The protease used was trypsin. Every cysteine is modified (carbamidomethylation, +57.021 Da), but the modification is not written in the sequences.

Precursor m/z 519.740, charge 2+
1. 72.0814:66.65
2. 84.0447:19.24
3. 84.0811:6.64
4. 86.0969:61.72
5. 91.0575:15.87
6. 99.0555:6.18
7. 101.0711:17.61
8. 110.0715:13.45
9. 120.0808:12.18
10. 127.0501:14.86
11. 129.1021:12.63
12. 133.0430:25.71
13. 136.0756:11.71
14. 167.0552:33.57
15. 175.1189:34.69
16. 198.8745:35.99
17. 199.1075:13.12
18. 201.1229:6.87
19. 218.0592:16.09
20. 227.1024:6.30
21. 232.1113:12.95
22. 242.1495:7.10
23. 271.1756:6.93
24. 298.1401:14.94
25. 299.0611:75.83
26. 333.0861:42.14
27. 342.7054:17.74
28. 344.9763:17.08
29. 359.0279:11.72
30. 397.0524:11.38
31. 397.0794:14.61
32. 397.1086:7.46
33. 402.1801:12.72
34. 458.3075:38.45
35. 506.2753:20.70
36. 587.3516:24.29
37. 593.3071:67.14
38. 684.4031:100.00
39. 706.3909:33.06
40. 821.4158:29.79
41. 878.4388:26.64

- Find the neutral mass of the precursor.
  Neutral mass: 1037.465 Da; formula: (m/z − 1.00728) × 2.

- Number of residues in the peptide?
  It has 9 residues.

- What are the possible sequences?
  CGDSLM(ox)ALR
Match probability: 90%
Alternative assignments: CGDLSM(ox)ALR (10%)

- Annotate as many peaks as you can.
  * 86.0969 = L/I immonium
* 133.0430 = a1
* 175.1189 = y1
* 218.0592 = b2
* 271.1756 = y2-NH3
* 333.0861 = b3
* 506.2753 = y4
* 706.3909 = y6
* 821.4158 = y7
* 878.4388 = y8

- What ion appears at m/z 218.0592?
  m/z 218.0592 corresponds to b2, i.e. the first 2 residues (CG), charge 1+.